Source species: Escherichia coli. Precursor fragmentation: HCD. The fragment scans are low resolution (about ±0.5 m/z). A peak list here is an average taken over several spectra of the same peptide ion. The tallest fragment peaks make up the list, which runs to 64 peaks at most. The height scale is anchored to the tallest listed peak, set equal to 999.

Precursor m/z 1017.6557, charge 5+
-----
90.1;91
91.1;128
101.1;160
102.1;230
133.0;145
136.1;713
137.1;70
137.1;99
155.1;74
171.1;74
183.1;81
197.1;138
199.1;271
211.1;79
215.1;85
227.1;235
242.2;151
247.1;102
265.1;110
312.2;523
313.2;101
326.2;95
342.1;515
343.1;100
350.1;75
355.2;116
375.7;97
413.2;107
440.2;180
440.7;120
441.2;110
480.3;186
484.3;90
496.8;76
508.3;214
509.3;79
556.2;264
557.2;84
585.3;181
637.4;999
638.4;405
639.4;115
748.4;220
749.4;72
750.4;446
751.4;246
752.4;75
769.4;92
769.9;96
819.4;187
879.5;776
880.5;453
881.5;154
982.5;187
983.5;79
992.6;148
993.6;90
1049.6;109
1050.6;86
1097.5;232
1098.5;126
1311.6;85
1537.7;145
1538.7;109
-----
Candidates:
  KIGM[Oxidation]TLEIELGC[Carbamidomethyl]TGGEEDGVDNSHM[Oxidation]DASALYTQPEDVDYAYTELSK 0.60
Matched peaks: immonium Y = 136.1, a(1) = 101.1, b(2) = 242.2